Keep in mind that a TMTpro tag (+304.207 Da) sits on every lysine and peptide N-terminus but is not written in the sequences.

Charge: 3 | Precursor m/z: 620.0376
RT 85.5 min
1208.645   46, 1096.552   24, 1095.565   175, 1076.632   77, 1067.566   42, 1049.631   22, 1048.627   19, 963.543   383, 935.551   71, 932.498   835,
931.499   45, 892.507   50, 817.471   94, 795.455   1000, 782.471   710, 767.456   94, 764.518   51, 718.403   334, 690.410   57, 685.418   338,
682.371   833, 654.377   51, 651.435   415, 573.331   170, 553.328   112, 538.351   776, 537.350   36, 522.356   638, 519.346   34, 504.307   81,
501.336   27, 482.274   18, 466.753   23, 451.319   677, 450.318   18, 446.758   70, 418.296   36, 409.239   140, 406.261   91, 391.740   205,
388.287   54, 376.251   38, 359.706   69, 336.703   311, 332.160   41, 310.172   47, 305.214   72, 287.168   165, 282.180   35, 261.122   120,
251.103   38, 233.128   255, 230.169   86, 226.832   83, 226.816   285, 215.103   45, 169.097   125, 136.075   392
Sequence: TFELPALPYAK
Reliability: almost certain
Modifications: only the fixed ones
Chemical formula: C77[13C]14H142N14[15N]4O22
Calculated mass: 1857.0897 Da
Backbone bonds with an ion: 10 of 10
Protein: Superoxide dismutase (B9G79_07175, A0A1Z3N7C8)
Organism: Bdellovibrio bacteriovorus
Precursor neutral mass: 1857.091 Da
Order taken from the database: none
Peak assignments: y1 (451.32), y2 (522.36), y3 (685.42), y4 (782.47), y4 2+ (391.74), b1 (406.26), b2 (553.33), b3 (682.37), b4 (795.46), b5 (892.51), b6 (963.54), b7 (1076.63), y10-NH3 2+ (718.40), a3 (654.38), a4 (767.46), a6 (935.55), a7 (1048.63), internal PA (169.10), internal PY-CO (233.13), internal PY (261.12), internal LPA (282.18), internal PYA (332.16), Y immonium (136.08), cleaved tag (305.21), a7 M+1 (1049.63)

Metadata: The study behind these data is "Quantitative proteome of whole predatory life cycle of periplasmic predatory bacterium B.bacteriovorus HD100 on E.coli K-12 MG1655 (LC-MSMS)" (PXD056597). Taxonomy: Bdellovibrio bacteriovorus HD100. Sample conditions: strain: HD100 and K-12 MG1655; material: cell pellet; genotype: wild type; medium: Ca/HEPES buffer. Enzyme used for proteolysis: trypsin. For these measurements the instrument was Orbitrap Fusion Lumos.